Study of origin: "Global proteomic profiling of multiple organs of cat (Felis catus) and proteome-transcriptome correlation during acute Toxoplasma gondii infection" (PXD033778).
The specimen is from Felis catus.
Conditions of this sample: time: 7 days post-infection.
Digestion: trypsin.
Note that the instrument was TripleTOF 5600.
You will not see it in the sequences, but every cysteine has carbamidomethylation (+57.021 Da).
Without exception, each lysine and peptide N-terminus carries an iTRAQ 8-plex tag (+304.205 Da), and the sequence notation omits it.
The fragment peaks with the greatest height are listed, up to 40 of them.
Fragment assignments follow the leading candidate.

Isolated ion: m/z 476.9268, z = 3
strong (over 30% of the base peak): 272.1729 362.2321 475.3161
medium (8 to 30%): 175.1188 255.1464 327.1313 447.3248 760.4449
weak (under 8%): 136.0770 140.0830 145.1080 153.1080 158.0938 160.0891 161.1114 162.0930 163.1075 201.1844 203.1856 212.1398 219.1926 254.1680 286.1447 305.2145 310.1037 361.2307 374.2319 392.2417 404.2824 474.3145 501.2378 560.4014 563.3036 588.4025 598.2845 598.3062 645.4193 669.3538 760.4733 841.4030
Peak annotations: 175.12 [y1 +R], 272.17 [y2 +P], 501.24 [y4 +ND], 598.28 [y5 +P], 362.23 [b1 +G], 475.32 [b2 +L], 588.40 [b3 +L], 645.42 [b4 +G], 760.44 [b5 +D], 158.09 [y1-NH3], 255.15 [y2-NH3], 447.32 [a2], 560.40 [a3]
Top hit: GLLGDAPNDPR (99%)
Modified residues: only the fixed ones
Molecular formula: C54[13C]7H101N18[15N]O20
Monoisotopic mass: 1427.7675 Da
Mass error: -6.3 ppm
Bonds covered: 9 of 10
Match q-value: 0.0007